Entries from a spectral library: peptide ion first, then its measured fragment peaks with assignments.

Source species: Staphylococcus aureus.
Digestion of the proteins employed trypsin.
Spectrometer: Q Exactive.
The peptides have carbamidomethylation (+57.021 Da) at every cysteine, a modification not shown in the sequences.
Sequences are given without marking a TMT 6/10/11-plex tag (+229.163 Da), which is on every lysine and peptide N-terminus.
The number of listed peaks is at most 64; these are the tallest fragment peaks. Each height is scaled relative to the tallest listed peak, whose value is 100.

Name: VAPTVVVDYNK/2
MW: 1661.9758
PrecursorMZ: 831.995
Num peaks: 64
136.076 4 immonium Y
173.150 5
175.119 8
175.156 3
186.153 3
188.160 4
199.108 2 internal-PT
229.166 2
230.170 100 intact tag
280.165 4 internal-PTV-H2O
286.151 4
298.176 6 internal-PTV
301.243 49 a(1)
303.177 14
313.243 2
328.255 6
329.238 90 b(1)
369.213 3 internal-APTV
372.280 13 a(2)
376.275 17 y(1)
397.244 6 internal-PTVV
400.275 68 b(2)
442.322 7
468.282 4
473.292 3 y(2)-NH3
490.318 15 y(2)
496.312 3 internal-PTVVV
556.365 4
570.381 3 a(4)
598.376 11 b(4)
611.340 3 internal-PTVVVD
653.381 49 y(3)
669.449 8 a(5)
679.434 3 b(5)-H2O
684.424 3
697.444 18 b(5)
737.357 3
768.408 24 y(4)
796.512 15 b(6)
813.466 12
850.442 6
867.476 22 y(5)
895.581 7 b(7)
926.551 8
966.545 19 y(6)
979.485 3
997.588 7
1010.608 18 b(8)
1065.614 6 y(7)
1068.624 5
1107.541 2
1166.661 4 y(8)
1173.672 2 b(9)
1221.585 7
1245.705 2 y(9)-H2O
1263.714 36 y(9)
1287.715 3 b(10)
1334.748 14 y(10)
1433.807 3
1504.830 5
1506.872 5
1507.845 5
1644.987 3
1645.871 4
Certainty: almost certain

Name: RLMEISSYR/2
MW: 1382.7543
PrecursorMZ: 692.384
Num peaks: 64
110.072 35
112.087 6 immonium R-NH3
115.087 5
116.071 3
136.076 13 immonium Y
158.092 6 y(1)-NH3
167.093 2
173.150 3
175.119 31 y(1)
223.108 3
230.170 14 intact tag
248.181 12
321.155 5 y(2)-NH3
338.182 3 y(2)
344.249 11
345.224 2
369.244 3
376.276 3
380.223 5 b(4)^2
386.271 8 b(1)
480.280 4 b(6)^2
482.329 2 b(2)-NH3
509.799 3
512.248 2 y(4)
513.907 9
514.241 4
514.792 4 b(7)-H2O^2
523.239 3
523.797 5 b(7)^2
613.370 3 b(3)-NH3
625.330 12 y(5)
673.399 3
677.379 3
683.378 13 parent-H2O^2
731.443 4 a(4)
742.411 10 b(4)-NH3
754.371 3 y(6)
759.438 9 b(4)
801.457 3
855.494 5 b(5)-NH3
885.413 6 y(7)
930.499 4
941.546 3 b(6)-H2O
942.528 3 b(6)-NH3
998.496 17 y(8)
1011.549 3
1018.591 5 a(7)
1028.575 3 b(7)-H2O
1029.564 6 b(7)-NH3
1046.587 5 b(7)
1100.603 5
1148.547 3
1181.654 18
1208.606 8
1225.632 4
1226.667 5
1245.563 17
1302.585 5
1323.728 14
1341.738 12
1345.626 4
1348.724 7
1366.734 100
1373.622 6
Certainty: almost certain

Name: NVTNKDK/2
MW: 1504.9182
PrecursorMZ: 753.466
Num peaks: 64
155.126 8
173.150 7
175.156 6
186.153 2
188.160 5
229.167 2
230.170 88 intact tag
247.197 4
313.243 3
316.218 8 a(1)
330.271 2
344.213 39 b(1)
376.276 86 y(1)
415.287 14 a(2)
443.282 23 b(2)
473.292 3 y(2)-H2O
481.806 3 y(4)^2
491.303 11 y(2)
500.302 2
508.318 4 b(5)^2
517.324 2
532.330 5 y(5)^2
544.329 11 b(3)
561.357 3
581.864 8 y(6)^2
630.373 3 a(4)
638.888 3
648.393 2
658.372 7 b(4)
688.381 4 internal-TNKD
689.479 15
703.453 2
731.454 12
735.375 4
787.455 3
848.561 9 y(3)
901.494 2
945.579 2 y(4)-NH3
962.603 12 y(4)
972.532 4
987.644 3
1015.630 8 b(5)
1058.675 3
1063.651 31 y(5)
1113.633 3 b(6)-NH3
1121.645 2
1130.658 100 b(6)
1147.681 2
1148.667 32
1162.719 16 y(6)
1178.670 2
1189.676 3
1191.672 4
1195.686 3
1197.686 3
1259.736 4
1276.762 28
1303.767 2
1329.797 3
1330.777 20
1333.784 15
1347.800 87
1469.880 2
1487.914 23
Certainty: almost certain

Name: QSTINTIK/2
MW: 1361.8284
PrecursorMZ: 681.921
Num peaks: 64
173.149 9
175.156 6
186.153 4
188.159 8
216.098 2 internal-NT
230.170 100 intact tag
247.196 6
313.243 2
330.233 26 a(1)
358.228 50 b(1)
376.275 79 y(1)
417.265 7 a(2)
444.301 3
445.260 25 b(2)
472.297 5
489.359 25 y(2)
499.251 3
502.282 4
505.318 2
518.313 9 a(3)
528.297 8 b(3)-H2O
543.333 4
546.308 37 b(3)
572.395 2 y(3)-H2O
590.407 25 y(3)
615.366 3
617.867 3
631.397 9
641.382 6 b(4)-H2O
660.713 19
661.047 17
666.915 3
676.422 3
686.438 3 y(4)-H2O
687.423 6 y(4)-NH3
704.449 44 y(4)
742.465 2
745.440 3 a(5)
773.434 33 b(5)
817.533 20 y(5)
830.457 5
840.466 5
846.487 9 a(6)
856.471 9 b(6)-H2O
862.575 12
874.482 35 b(6)
911.503 4
918.581 16 y(6)
943.539 3
959.571 5 a(7)
969.555 9 b(7)-H2O
987.565 22 b(7)
1005.613 42 y(7)
1115.662 3
1116.646 4
1118.557 3
1133.672 19
1140.665 9
1186.697 3
1187.688 9
1204.708 39
1317.776 27
1326.812 2
1344.824 19
Certainty: almost certain

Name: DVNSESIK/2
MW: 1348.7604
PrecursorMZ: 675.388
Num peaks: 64
158.136 2
173.150 8
175.156 4
186.153 4
188.160 8
230.170 92 intact tag
247.197 4
248.181 8
273.212 14
313.244 2
345.197 100 b(1)
376.276 85 y(1)
416.270 29 a(2)
444.266 36 b(2)
461.292 6
489.360 24 y(2)
530.314 8 a(3)
545.313 4
558.309 38 b(3)
570.381 5
576.392 54 y(3)
611.368 3
617.346 10 a(4)
627.330 4 b(4)-H2O
645.340 20 b(4)
657.867 2
660.382 5
687.424 3 y(4)-H2O
705.434 18 y(4)
726.482 5
728.378 2
741.434 4
746.388 16 a(5)
756.373 6 b(5)-H2O
757.354 2 b(5)-NH3
774.383 49 b(5)
774.450 2 y(5)-H2O
792.466 29 y(5)
833.420 9 a(6)
843.403 15 b(6)-H2O
847.451 2
861.414 58 b(6)
872.456 2
889.484 8 y(6)-NH3
906.509 41 y(6)
917.474 3
928.492 4
946.504 12 a(7)
956.489 14 b(7)-H2O
974.500 26 b(7)
987.563 3 y(7)-H2O
992.510 13
1005.578 36 y(7)
1015.565 2
1039.535 2
1102.594 3
1103.577 3
1120.605 28
1162.622 2
1173.634 4
1174.623 13
1177.631 11
1191.642 56
1331.758 27
Certainty: almost certain